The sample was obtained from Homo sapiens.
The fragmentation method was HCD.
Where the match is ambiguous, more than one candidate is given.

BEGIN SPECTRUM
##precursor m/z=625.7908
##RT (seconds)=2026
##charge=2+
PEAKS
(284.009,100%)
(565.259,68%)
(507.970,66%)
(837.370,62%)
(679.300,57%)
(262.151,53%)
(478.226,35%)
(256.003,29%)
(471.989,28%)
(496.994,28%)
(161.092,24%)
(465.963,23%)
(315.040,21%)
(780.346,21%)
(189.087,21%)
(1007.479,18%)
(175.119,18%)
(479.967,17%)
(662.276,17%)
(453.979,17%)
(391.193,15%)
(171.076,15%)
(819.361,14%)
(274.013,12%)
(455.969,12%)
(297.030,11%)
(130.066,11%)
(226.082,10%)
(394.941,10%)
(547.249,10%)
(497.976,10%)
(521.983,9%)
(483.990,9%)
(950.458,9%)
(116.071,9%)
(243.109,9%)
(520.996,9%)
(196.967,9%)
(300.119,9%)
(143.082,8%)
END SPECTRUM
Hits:
  GWGLGTNSSESR 99%
Formula: C51H79N17O20; Theoretical neutral mass: 1249.5687 Da; Precursor error: -1.3 ppm; Share of listed intensity explained: 43%; Bonds covered: 10 of 11; Precursor neutral mass: 1249.567 Da
Ions assigned: 565.259 y5+, 837.370 y8+, 679.300 y6+, 262.151 y2+, 478.226 y4+, 780.346 y7+, 1007.479 y10+, 175.119 y1+, 662.276 y6-NH3+, 391.193 y3+, 819.361 y8-H2O+, 547.249 y5-H2O+, 950.458 y9+